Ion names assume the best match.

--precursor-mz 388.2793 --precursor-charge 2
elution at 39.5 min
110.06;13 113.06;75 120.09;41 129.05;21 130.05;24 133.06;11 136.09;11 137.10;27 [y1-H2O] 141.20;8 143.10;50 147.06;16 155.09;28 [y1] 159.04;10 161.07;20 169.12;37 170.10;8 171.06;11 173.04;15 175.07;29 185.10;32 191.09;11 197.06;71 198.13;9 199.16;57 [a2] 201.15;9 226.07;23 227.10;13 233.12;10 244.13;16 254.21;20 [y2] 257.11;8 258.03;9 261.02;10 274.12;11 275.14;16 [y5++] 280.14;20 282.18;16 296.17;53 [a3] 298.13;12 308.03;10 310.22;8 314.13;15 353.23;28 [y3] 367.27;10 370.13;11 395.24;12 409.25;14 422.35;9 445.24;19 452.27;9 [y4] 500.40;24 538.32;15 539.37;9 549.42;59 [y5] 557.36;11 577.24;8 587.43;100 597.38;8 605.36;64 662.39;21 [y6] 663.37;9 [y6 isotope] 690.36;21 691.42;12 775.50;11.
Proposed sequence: IIPVVVK[Label:13C(6)15N(2)] - 99%
Mods: a heavy SILAC label on K7
Molecular formula: C32[13C]6H70N6[15N]2O8
Mass error: -2.3 ppm
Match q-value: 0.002
Protein's organism: Homo sapiens
Neutral mass: 774.544 Da

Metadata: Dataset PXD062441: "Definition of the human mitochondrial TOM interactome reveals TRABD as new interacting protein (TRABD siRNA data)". Sample: Homo sapiens. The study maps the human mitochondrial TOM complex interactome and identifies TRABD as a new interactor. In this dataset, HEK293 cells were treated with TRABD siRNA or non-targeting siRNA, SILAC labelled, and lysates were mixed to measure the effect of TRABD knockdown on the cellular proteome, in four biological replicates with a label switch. Experimental condition: strain: HEK293 Flp-In T-REx; material: whole cell lysate; medium: SILAC DMEM high glucose with 10% dialyzed FBS; time: 72 h after siRNA transfection; silac mix: TRABD siRNA versus non-targeting siRNA. Proteolysis: trypsin. Instrument used: Orbitrap Ascend. Fragmentation used: HCD. Fragment m/z values are accurate only to about 0.5.